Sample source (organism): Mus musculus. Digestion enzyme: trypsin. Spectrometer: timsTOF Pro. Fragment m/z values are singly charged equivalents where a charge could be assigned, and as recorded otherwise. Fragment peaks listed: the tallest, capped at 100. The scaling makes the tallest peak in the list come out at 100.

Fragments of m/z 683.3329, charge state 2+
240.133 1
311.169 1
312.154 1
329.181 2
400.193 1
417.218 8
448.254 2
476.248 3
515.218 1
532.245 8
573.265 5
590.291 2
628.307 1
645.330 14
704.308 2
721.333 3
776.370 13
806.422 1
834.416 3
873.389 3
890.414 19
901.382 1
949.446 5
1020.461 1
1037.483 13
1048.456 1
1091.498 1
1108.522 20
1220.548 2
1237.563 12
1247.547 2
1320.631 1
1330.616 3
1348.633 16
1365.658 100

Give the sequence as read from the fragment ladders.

Precursor m/z = 683.3329, charge = 2+, neutral mass = 1364.651 Da.

In the y series, reading runs from the C-terminus and begins at water plus a proton (19.018):
y ion 417.218: +398.200 = a gap of unknown composition
y ion 532.245: +115.027 = D
y ion 645.330: +113.085 = L/I
y ion 776.370: +131.040 = M
y ion 890.414: +114.044 = N
y ion 1037.483: +147.069 = F
y ion 1108.522: +71.039 = A
y ion 1237.563: +129.041 = E
What is left from the last y ion to MH+: 128.10 = K

b-ion series, N-terminus onward, starting at 1.007 (a proton):
b ion 329.181: +328.174 = a gap of unknown composition
b ion 476.248: +147.067 = F
b ion 590.291: +114.043 = N
b ion 721.333: +131.042 = M
b ion 834.416: +113.083 = L/I
b ion 949.446: +115.030 = D
Whole peptide (MH+, less water) minus the last b ion: 398.20 = a gap of unknown composition

From these steps alone: KEAFNMLD<gap 398.200>. Read L as L or I.

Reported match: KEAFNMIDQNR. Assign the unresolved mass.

- QNR: calculated 398.203, observed 398.200
Peptide mass: 1364.651 Da (calculated).

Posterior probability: 0.99
Peak identities: 417.218 = y3, 532.245 = y4, 645.330 = y5, 776.370 = y6, 890.414 = y7, 1037.483 = y8, 1108.522 = y9, 1237.563 = y10, 329.181 = b3, 476.248 = b4, 590.291 = b5, 721.333 = b6, 834.416 = b7, 949.446 = b8, 400.193 = y3-NH3, 515.218 = y4-NH3, 628.307 = y5-NH3, 873.389 = y7-NH3, 1020.461 = y8-NH3, 1091.498 = y9-NH3, 1220.548 = y10-NH3, 240.133 = b2-H2O, 311.169 = b3-H2O, 312.154 = b3-NH3, 573.265 = b5-NH3, 704.308 = b6-NH3, 448.254 = a4, 806.422 = a7, 1365.658 = precursor